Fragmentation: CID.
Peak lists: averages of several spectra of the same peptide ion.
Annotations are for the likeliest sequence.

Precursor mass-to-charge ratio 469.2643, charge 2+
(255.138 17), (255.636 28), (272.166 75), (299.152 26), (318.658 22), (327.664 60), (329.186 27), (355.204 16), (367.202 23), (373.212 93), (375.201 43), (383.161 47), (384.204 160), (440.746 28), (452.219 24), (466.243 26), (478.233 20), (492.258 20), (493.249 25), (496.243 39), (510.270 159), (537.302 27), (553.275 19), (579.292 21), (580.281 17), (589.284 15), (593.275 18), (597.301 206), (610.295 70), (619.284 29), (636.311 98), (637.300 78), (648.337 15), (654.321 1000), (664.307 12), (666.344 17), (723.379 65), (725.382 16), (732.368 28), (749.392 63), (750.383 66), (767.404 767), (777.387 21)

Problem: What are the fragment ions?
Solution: 272.166 (y2), 373.212 (y3), 510.270 (y4), 255.636 (y4^2), 597.301 (y5), 299.152 (y5^2), 654.321 (y6), 327.664 (y6^2), 767.404 (y7), 384.204 (y7^2), 440.746 (y8^2), 666.344 (b7), 255.138 (y2-NH3), 355.204 (y3-H2O), 492.258 (y4-H2O), 579.292 (y5-H2O), 636.311 (y6-H2O), 637.300 (y6-NH3), 318.658 (y6-H2O^2), 749.392 (y7-H2O), 750.383 (y7-NH3), 375.201 (y7-H2O^2), 648.337 (b7-H2O), 383.161 (GSHT internal)

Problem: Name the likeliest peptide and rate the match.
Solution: GILGSHTPR (0.99)

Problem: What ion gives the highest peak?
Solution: The signal at m/z 654.321 is annotated y6: the last 6 residues (GSHTPR), charge 1+.

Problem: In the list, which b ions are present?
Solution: b7.

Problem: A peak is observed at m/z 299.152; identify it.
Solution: You are looking at y5^2 at m/z 299.152, which corresponds to the last 5 residues (SHTPR), charge 2+.